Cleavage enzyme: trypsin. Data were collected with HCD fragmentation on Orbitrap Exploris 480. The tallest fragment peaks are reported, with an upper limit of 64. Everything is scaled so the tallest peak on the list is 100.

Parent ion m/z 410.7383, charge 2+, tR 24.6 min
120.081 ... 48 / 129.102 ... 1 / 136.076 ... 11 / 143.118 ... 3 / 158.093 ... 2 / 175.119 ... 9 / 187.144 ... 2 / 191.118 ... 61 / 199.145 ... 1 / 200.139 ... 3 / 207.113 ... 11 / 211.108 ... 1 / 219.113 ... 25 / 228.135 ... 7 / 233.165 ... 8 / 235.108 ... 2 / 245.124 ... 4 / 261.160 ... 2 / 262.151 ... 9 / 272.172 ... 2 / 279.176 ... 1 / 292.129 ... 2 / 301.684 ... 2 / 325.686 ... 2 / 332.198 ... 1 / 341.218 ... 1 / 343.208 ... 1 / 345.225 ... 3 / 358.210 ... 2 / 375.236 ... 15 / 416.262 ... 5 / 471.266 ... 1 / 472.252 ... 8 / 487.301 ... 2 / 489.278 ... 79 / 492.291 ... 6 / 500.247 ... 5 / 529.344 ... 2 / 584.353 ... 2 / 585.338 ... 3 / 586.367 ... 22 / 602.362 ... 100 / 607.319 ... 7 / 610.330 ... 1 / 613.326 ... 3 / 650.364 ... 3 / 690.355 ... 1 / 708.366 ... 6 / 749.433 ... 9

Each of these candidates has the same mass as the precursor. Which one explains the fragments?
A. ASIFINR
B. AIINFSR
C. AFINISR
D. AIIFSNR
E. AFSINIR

Option C: AFINISR. Matched fragment ions of the b and y series: 2 for A, 3 for B, 9 for C, 2 for D and 5 for E.

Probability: 95%
Other possibilities: AFLNLSR 5%
Fragment matches under the best match:
- imm F, 120.081
- y(1)-NH3, 158.093
- y(1), 175.119
- a(2), 191.118
- int. IN-CO, 200.139
- b(2), 219.113
- int. IN, 228.135
- int. FI-CO, 233.165
- y(2)-NH3, 245.124
- int. FI, 261.160
- y(2), 262.151
- y(5)++, 301.684
- b(3), 332.198
- int. INI, 341.218
- y(3)-NH3, 358.210
- y(3), 375.236
- y(4)-H2O, 471.266
- y(4)-NH3, 472.252
- y(4), 489.278
- y(5)-H2O, 584.353
- y(5)-NH3, 585.338
- y(5), 602.362
- y(6), 749.433